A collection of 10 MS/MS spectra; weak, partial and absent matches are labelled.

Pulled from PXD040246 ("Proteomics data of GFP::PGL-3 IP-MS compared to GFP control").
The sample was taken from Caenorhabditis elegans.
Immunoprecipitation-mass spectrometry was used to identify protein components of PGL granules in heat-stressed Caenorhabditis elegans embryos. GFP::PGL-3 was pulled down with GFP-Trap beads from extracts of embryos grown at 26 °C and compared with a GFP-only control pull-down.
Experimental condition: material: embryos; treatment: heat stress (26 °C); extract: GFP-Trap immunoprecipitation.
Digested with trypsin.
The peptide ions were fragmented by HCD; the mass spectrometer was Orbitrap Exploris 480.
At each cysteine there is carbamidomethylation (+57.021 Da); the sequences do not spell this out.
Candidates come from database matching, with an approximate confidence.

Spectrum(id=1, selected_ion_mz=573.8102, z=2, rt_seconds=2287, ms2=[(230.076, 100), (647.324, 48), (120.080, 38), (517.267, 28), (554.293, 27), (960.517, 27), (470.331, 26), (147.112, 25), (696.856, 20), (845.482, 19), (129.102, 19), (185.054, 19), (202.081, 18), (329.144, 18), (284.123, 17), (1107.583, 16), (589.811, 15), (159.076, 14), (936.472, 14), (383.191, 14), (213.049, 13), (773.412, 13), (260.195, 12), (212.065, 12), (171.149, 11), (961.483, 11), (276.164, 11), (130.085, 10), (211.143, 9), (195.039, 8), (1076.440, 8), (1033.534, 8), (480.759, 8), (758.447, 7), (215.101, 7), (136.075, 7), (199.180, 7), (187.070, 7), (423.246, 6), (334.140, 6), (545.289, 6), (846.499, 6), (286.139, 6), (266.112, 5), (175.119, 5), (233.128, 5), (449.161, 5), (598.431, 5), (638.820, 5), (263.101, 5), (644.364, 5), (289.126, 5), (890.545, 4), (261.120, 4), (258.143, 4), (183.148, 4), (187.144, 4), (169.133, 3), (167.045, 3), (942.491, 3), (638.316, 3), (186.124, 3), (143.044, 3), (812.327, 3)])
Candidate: IPYEELNIR
Confidence: more likely than not, 80%
Assigned peaks:
136.075	imm. Y
175.119	y1
183.148	a2
211.143	b2
517.267	y8^2
644.364	y5
773.412	y6
936.472	y7
1033.534	y8

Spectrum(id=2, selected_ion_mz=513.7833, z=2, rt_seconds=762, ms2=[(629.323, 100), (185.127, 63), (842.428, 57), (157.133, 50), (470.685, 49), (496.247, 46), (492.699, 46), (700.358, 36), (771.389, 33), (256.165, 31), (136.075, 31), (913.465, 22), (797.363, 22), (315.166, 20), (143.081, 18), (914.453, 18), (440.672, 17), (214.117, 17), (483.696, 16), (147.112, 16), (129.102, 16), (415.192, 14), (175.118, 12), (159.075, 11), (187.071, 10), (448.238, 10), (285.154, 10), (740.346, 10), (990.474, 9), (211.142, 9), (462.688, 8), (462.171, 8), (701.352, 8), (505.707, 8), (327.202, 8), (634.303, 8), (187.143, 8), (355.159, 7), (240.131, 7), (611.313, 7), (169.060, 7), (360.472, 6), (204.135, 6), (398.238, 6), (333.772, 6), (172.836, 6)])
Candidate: unknown

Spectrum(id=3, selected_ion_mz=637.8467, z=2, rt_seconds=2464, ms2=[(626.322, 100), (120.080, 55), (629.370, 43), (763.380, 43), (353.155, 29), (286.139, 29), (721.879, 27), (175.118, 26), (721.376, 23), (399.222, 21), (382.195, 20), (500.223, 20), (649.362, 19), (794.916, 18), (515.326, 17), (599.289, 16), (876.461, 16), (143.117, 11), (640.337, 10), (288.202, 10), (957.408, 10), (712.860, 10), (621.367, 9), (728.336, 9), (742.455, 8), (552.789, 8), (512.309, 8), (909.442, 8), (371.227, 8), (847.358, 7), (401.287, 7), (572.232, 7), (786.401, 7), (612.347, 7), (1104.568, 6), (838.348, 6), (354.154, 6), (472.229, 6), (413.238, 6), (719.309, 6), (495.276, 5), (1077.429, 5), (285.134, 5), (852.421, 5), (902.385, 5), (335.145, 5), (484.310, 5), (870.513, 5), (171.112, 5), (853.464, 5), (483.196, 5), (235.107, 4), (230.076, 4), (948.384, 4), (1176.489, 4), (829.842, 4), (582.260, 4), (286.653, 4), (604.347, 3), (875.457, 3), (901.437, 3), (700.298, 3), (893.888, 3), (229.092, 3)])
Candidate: unknown

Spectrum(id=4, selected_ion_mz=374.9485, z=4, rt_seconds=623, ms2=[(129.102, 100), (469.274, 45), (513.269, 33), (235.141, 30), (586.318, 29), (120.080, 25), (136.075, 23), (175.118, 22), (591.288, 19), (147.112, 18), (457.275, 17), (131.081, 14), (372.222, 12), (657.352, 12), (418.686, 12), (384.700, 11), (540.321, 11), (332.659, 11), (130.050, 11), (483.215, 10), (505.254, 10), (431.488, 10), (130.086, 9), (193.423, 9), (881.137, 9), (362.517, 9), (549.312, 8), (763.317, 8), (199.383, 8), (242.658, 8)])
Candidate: no reliable match

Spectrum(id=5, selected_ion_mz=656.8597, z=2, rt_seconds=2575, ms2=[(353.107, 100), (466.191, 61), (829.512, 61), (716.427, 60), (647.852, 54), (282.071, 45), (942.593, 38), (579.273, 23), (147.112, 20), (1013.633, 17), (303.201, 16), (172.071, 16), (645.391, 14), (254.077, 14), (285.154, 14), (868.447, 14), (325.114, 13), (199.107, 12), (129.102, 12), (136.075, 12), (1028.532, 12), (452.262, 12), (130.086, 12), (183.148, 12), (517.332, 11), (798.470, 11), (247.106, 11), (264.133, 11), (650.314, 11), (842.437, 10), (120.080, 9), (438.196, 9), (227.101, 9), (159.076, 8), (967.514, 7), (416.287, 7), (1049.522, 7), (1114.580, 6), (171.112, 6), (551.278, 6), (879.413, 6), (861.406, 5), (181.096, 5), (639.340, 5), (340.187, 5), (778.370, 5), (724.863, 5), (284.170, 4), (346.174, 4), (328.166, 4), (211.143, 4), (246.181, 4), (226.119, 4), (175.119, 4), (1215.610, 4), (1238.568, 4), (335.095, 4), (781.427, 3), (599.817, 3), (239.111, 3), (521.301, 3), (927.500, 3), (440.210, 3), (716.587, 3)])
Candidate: NGLTEPVNDILK
Confidence: about even, 50%
Assigned peaks:
129.102	y1-H2O
130.086	y1-NH3
147.112	y1
172.071	b2
285.154	b3
647.852	prec-H2O^2
798.470	y7

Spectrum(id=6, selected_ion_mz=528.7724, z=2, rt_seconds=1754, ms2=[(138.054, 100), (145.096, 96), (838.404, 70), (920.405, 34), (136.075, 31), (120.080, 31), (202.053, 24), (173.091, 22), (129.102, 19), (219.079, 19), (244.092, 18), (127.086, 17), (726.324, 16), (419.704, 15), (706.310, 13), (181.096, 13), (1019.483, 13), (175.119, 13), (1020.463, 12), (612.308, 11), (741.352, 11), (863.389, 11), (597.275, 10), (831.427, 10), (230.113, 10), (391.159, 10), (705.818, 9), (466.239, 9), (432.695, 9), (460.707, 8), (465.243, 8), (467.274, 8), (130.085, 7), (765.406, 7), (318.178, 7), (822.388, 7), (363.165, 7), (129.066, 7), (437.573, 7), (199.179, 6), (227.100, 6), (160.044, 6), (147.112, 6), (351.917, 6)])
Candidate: no reliable match

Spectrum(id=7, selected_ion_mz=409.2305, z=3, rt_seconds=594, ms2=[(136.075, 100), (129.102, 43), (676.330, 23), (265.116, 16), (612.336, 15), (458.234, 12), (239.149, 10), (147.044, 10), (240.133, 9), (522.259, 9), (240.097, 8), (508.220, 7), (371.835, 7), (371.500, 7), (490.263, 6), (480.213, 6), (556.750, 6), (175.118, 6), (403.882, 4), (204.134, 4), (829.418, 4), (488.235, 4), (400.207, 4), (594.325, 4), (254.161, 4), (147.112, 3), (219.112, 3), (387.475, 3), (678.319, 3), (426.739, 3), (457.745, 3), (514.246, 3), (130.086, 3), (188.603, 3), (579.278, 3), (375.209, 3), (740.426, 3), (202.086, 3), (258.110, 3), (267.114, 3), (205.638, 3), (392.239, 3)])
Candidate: no confident match

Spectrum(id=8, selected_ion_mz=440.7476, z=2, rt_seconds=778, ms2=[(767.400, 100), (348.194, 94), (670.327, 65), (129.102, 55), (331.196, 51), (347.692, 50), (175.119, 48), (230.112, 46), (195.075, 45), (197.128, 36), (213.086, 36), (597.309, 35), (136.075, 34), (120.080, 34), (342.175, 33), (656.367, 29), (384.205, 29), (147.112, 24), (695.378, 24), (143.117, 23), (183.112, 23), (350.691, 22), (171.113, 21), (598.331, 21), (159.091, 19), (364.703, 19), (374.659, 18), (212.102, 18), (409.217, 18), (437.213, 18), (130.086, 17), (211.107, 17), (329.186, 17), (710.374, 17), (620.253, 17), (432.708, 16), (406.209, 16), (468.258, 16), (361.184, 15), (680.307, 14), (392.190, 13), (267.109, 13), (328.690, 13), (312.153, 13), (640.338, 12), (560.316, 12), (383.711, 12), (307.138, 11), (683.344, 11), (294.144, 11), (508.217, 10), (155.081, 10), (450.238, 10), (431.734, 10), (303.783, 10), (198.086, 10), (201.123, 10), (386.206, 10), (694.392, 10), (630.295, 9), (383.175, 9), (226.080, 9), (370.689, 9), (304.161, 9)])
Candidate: LGIEHPSK
Confidence: highly likely, 90%
Error: -0.9 ppm
Bonds covered: 6 of 7
Assigned peaks:
129.102	y1-H2O
130.086	y1-NH3
143.117	a2
147.112	y1
171.113	b2
331.196	y3
384.205	y7^2
437.213	internal GIEH
450.238	y4-H2O
468.258	y4
597.309	y5
710.374	y6
767.400	y7

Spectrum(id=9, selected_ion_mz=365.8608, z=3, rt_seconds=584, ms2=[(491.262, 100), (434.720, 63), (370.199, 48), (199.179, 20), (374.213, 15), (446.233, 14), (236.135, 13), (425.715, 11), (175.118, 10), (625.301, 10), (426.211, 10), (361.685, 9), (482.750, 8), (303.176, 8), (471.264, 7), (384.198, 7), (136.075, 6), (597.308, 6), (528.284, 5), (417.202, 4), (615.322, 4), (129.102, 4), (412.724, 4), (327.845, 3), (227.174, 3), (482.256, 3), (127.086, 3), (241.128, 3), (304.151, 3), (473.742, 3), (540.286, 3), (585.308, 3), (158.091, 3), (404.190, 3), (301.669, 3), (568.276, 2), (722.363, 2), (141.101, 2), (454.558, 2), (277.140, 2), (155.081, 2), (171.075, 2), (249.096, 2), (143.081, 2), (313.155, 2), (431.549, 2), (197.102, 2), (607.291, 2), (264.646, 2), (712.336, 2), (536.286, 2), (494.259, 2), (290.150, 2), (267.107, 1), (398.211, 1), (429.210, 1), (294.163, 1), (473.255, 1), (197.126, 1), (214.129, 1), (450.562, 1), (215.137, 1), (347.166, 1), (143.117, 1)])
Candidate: NLSRYWTR
Confidence: about even, 50%
Assigned peaks:
136.075	imm. Y
158.091	y1-NH3
175.118	y1
236.135	b4^2
290.150	y6^3
304.151	y4-H2O^2
313.155	y4^2
327.845	y7^3
425.715	y6-H2O^2
426.211	y6-NH3^2
434.720	y6^2
471.264	b4
482.256	y7-H2O^2
482.750	y7-NH3^2
491.262	y7^2
607.291	y4-H2O
625.301	y4

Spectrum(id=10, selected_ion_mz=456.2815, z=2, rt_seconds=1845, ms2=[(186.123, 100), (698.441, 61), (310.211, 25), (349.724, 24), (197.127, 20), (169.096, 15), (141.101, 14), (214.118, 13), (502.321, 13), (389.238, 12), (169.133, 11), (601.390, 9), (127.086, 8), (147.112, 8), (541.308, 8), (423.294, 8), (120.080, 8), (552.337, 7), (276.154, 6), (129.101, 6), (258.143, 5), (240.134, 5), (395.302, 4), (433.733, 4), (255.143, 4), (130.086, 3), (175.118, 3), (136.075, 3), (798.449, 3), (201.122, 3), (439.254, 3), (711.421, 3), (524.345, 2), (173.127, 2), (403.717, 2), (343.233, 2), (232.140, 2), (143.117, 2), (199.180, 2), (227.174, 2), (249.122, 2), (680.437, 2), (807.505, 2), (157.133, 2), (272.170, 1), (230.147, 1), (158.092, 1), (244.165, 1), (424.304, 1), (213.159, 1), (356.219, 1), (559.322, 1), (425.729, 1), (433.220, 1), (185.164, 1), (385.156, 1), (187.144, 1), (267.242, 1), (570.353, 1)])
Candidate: NVPVIIEK
Confidence: highly likely, 95%
Error: -0.4 ppm
Bonds covered: 6 of 7
Assigned peaks:
129.101	y1-H2O
130.086	y1-NH3
147.112	y1
169.133	internal VP-CO
185.164	internal VI-CO
186.123	a2
197.127	internal VP
199.180	internal II-CO
213.159	internal VI
214.118	b2
227.174	internal II
258.143	y2-H2O
276.154	y2
310.211	internal PVI
349.724	y6^2
356.219	internal IIE
389.238	y3
423.294	internal PVII
502.321	y4
552.337	internal PVIIE
601.390	y5
680.437	y6-H2O
698.441	y6